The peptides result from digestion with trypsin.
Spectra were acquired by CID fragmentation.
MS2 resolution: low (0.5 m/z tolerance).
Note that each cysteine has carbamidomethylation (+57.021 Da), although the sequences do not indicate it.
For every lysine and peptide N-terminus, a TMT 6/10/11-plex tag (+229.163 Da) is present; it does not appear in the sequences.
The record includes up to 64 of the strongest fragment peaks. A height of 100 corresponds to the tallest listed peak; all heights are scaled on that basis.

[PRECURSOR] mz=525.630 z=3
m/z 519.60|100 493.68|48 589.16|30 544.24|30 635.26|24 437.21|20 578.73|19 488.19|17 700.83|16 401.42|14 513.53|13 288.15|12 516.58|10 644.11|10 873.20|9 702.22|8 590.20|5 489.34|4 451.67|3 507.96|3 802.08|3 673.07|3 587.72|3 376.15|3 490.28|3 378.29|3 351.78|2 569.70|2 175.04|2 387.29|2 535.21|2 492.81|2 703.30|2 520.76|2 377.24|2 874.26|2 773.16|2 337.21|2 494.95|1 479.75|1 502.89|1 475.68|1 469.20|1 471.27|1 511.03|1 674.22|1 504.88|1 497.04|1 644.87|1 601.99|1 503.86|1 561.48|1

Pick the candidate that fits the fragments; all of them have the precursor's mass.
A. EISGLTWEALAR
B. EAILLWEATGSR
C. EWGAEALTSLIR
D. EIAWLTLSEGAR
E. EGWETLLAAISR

C; EWGAEALTSLIR. Counting the matched b and y ions gives 1 for A, 2 for B, 14 for C, 3 for D and 2 for E.

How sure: 99%
Peak labels:
175.04 → y1
288.15 → y2
351.78 → y6++
387.29 → y7++
401.42 → b5++ or y3
437.21 → b6++
451.67 → y8++
488.19 → y4
489.34 → y4 isotope
493.68 → b7++
519.60 → prec-H2O+++
544.24 → b8++
578.73 → b9-H2O++
587.72 → b9++
589.16 → y5
590.20 → y5 isotope
635.26 → b10-H2O++
644.11 → b10++
673.07 → b4
674.22 → b4 isotope
700.83 → b11++
702.22 → y6
703.30 → y6 isotope
802.08 → b5
873.20 → b6
874.26 → b6 isotope